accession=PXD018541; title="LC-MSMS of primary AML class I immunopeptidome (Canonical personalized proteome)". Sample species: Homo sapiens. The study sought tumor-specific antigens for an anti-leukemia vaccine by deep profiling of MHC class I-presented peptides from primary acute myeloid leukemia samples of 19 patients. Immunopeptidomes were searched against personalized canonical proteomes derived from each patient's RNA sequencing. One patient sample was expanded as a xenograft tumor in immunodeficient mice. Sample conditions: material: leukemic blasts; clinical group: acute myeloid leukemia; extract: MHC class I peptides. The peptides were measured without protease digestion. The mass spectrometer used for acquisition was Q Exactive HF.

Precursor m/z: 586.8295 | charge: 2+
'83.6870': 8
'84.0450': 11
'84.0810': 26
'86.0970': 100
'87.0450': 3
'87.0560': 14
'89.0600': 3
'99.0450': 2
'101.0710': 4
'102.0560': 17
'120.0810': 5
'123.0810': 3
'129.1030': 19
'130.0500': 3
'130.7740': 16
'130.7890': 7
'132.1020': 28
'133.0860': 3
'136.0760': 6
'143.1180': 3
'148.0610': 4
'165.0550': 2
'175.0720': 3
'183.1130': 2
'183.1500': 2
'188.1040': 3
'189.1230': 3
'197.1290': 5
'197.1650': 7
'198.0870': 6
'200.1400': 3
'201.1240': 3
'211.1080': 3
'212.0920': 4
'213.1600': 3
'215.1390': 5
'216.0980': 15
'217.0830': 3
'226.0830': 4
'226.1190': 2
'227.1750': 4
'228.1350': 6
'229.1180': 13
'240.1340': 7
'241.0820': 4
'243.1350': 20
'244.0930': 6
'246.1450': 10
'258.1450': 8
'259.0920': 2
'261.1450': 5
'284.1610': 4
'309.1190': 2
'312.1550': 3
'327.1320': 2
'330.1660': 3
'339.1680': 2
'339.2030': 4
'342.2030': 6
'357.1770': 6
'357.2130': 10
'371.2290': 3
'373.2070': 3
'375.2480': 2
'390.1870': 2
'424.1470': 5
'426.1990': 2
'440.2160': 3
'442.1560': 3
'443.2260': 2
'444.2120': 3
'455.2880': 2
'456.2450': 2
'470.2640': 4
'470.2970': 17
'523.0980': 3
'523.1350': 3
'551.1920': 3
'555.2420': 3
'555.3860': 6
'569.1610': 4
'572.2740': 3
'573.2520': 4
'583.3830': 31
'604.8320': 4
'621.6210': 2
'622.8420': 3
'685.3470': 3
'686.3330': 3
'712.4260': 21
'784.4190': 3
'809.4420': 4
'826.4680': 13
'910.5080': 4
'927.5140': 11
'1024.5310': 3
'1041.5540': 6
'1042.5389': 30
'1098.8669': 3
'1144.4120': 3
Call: KEVLLENTNL
Estimated probability: 0.99
PTMs: none
Elemental formula: C51H89N13O18
Matched intensity: 65%
Bond coverage: 8 of 9
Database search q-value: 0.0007
Species: Homo sapiens
Neutral mass: 1171.644 Da
Marked peaks:
84.0450  immonium E-H2O
84.0810  immonium K-NH3
86.0970  immonium L/I
87.0560  immonium N
102.0560  immonium E
132.1020  y1
188.1040  int(NT-CO)
198.0870  int(NT-H2O)
213.1600  int(VL)
215.1390  int(LE-CO)
216.0980  int(NT)
226.0830  int(EN-H2O)
227.1750  int(LL)
228.1350  y2-H2O
229.1180  y2-NH3
240.1340  b2-H2O
243.1350  int(LE)
244.0930  int(EN)
246.1450  y2
258.1450  b2
330.1660  y3-NH3
339.1680  int(LEN-H2O)
339.2030  b3-H2O
342.2030  int(EVL)
357.1770  int(LEN)
357.2130  b3
443.2260  y4-H2O
444.2120  y4-NH3
455.2880  int(EVLL)
470.2640  int(LLEN)
470.2970  b4
555.3860  a5
573.2520  y5-NH3
583.3830  b5
685.3470  y6-H2O
686.3330  y6-NH3
712.4260  b6
809.4420  b7-NH3
826.4680  b7
927.5140  b8
1024.5310  b9-NH3
1041.5540  b9